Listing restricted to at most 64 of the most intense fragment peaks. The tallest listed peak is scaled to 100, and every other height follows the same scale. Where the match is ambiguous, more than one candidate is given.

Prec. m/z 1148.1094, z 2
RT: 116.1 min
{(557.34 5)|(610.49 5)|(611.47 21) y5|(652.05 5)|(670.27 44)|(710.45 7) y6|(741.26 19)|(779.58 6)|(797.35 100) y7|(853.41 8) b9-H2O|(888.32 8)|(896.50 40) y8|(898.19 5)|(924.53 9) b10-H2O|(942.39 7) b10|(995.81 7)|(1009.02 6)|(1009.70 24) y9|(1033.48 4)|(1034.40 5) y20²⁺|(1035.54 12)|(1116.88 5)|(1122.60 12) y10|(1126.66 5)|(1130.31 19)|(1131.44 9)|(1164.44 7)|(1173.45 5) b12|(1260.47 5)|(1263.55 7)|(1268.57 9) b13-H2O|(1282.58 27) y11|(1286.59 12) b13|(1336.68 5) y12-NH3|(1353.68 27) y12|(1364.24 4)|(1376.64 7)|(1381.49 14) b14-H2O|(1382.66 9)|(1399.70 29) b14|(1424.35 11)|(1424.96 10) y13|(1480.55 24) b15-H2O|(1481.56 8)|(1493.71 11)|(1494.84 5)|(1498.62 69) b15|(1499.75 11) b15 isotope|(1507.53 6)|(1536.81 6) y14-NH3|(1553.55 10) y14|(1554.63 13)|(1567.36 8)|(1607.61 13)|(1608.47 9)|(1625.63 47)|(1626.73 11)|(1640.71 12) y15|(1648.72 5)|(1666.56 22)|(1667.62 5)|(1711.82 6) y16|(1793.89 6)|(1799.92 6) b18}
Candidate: INALTAASEAAC(cam)LIVSVDETIK(+6)
Confidence: 0.99
Intensity explained: 57%
Bonds covered: 14 of 21
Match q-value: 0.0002
Protein match: T-complex protein 1 subunit eta (Cct7, P80313)
Protein positions: 500-521
Order taken from the database: I1-N2, A3-A6, E19-K22

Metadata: This one is from Mus musculus. The sample: strain: TtT/GF; material: cultured cells; silac mix: vehicle (light) and TGFβ (heavy); fraction: fraction 3. Enzymatic digestion was performed using trypsin. Spectra were acquired on LTQ Orbitrap. Fragment masses are of low resolution, good to about 0.5 m/z.